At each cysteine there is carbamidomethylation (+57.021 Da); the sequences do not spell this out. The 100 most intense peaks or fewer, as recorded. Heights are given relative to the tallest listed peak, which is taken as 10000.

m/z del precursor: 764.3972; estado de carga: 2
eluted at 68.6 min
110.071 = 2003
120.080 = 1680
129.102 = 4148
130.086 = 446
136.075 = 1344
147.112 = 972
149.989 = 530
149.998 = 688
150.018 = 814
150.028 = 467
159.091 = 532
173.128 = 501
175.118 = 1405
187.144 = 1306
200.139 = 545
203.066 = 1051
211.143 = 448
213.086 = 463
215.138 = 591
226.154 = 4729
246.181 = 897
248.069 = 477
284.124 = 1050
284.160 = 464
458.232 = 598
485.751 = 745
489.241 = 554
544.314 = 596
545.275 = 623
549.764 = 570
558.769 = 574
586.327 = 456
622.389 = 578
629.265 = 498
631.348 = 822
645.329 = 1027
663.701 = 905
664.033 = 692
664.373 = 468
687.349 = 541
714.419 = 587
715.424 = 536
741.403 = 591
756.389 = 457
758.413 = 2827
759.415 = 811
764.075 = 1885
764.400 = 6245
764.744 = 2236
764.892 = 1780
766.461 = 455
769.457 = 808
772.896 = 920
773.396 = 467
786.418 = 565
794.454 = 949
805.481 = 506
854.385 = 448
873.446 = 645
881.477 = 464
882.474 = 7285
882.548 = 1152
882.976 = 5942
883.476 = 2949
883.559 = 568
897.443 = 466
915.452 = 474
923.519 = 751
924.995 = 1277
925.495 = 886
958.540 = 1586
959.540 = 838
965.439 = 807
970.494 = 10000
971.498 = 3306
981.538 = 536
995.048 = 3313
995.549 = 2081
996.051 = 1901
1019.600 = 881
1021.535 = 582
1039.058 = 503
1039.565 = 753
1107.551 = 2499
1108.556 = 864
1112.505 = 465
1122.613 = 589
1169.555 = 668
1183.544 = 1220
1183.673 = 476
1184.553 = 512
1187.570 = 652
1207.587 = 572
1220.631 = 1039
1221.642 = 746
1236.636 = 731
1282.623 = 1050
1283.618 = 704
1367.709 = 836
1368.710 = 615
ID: KYDNMAELFAVVK
Certainty: high
Bonds covered: 7 of 12; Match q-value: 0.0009; From protein: Vacuolar protein sorting-associated protein 28 homolog (VPS28, Q9UK41); Position in protein: 35-47; Neutral mass: 1526.780 Da; Specificity: one end was not made by the enzyme
Peak identities: 120.080 = imm(F); 129.102 = y1-H2O; 130.086 = y1-NH3; 136.075 = imm(Y); 147.112 = y1; 246.181 = y2; 764.400 = parent^2+; 805.481 = y7; 965.439 = b8; 1112.505 = b9; 1183.544 = b10; 1184.553 = b10 isotope; 1236.636 = y11; 1282.623 = b11; 1283.618 = b11 isotope

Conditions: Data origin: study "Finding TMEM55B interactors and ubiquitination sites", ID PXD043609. The sample was prepared from Homo sapiens. Proteolysis was carried out with trypsin. Mass spectrometer: Orbitrap Fusion Lumos. Fragmentation method: HCD.